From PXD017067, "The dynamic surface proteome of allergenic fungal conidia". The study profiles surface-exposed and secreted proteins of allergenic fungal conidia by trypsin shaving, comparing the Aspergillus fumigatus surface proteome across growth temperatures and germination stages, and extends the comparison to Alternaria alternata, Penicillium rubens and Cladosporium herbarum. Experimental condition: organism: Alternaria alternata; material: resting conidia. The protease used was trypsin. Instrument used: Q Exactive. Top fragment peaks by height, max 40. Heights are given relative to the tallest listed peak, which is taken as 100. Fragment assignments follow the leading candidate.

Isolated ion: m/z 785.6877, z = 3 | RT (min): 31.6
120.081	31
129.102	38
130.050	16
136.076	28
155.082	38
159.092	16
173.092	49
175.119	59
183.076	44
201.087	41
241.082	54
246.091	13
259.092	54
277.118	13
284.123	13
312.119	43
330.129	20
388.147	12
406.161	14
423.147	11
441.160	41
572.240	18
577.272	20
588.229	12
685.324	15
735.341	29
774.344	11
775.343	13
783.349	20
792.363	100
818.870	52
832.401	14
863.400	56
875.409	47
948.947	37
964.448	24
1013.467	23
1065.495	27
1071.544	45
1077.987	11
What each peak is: y1 +R at 175.12; y4 +SWE at 577.27; y6 +GT at 735.34; y7 +G at 792.36; y8 +A at 863.40; y9 +T at 964.45; y10 +T at 1065.50; y14++ at 783.35; y15++ +A at 818.87; y16++ +L at 875.41; y17++ +F at 948.95; y18++ +E at 1013.47; y19++ +E at 1077.99; b2 +EA at 201.09; b3 +E at 330.13; y7-NH3 at 775.34; b2-H2O at 183.08; b3-H2O at 312.12; b4-H2O at 441.16; b5-H2O at 588.23; a2 at 173.09; int. EE-H2O at 241.08; int. EE at 259.09; int. EF at 277.12; int. EEF-H2O at 388.15; int. EEF at 406.16; immonium F at 120.08; immonium W at 159.09
Suggested sequence: EAEEFLANRDDTTAGGTSWER
Confidence: 0.99
Close rivals: none found
Modifications: none
Precursor mass error: +0.1 ppm
Source protein: Clathrin light chain (AA0117_g4950, A0A177DBR7)
Residues: 190-210
Neutral mass: 2354.041 Da
Stretches of unproven order: E1-A2, N8-D11, G16-T17, S18-E20